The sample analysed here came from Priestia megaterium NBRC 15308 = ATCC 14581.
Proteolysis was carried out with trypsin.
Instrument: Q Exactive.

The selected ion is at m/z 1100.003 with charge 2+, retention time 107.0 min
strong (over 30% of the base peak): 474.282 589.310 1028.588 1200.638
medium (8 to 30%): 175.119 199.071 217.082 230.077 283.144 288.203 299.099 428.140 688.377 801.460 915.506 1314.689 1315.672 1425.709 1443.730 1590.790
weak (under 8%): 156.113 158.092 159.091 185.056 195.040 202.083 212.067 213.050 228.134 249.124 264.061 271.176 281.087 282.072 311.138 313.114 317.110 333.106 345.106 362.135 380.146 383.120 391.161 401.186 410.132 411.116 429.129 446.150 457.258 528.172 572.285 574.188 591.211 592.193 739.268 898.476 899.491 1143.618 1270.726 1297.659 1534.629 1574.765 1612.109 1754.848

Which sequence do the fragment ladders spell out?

Precursor m/z = 1100.003, charge = 2+, neutral mass = 2197.991 Da.

y ions: C-terminus first, starting mass water plus a proton (19.018):
y1 175.119: +156.101 = R
y2 288.203: +113.084 = L/I
y3 474.282: +186.079 = W
y4 589.310: +115.028 = D
y5 688.377: +99.067 = V
y6 801.460: +113.083 = L/I
y7 915.506: +114.046 = N
y8 1028.588: +113.082 = L/I
y9 1143.618: +115.030 = D
y10 1200.638: +57.020 = G
y11 1314.689: +114.051 = N
y12 1443.730: +129.041 = E
y13 1590.790: +147.060 = F
Gap from the last y ion to MH+: 608.21 = a stretch of undetermined residues

b-ion ladder, read starting at the N-terminus, from a single proton (1.007):
b2 230.077: +229.070 = a gap that fits D + N (order open)
b3 317.110: +87.033 = S
b4 446.150: +129.040 = E

From b 446.150, y 1590.790 and the neutral mass: 163.07 = Y

These singly charged ions give only part of the sequence: [gap 229.070]SEYFENGDLNLVDWLR. I and L are not distinguished.

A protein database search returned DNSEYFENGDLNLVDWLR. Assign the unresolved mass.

229.070 Da is DN, whose residues add up to 229.070.
Whole peptide: calculated 2197.992 Da, measured 2197.991.

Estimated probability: 0.99
What each peak is: 175.119 (y1), 288.203 (y2), 474.282 (y3), 589.310 (y4), 688.377 (y5), 801.460 (y6), 915.506 (y7), 1028.588 (y8), 1143.618 (y9), 1200.638 (y10), 1314.689 (y11), 1443.730 (y12), 1590.790 (y13), 230.077 (b2), 317.110 (b3), 446.150 (b4), 158.092 (y1-NH3), 271.176 (y2-NH3), 457.258 (y3-NH3), 572.285 (y4-NH3), 898.476 (y7-NH3), 1297.659 (y11-NH3), 1425.709 (y12-H2O), 212.067 (b2-H2O), 213.050 (b2-NH3), 299.099 (b3-H2O), 428.140 (b4-H2O), 429.129 (b4-NH3), 591.211 (b5-H2O), 592.193 (b5-NH3), 202.083 (a2), 199.071 (int SE-H2O), 217.082 (int SE), 228.134 (int LN), 283.144 (int YF-CO), 311.138 (int YF), 362.135 (int SEY-H2O), 380.146 (int SEY), 391.161 (int FEN), 159.091 (imm(W))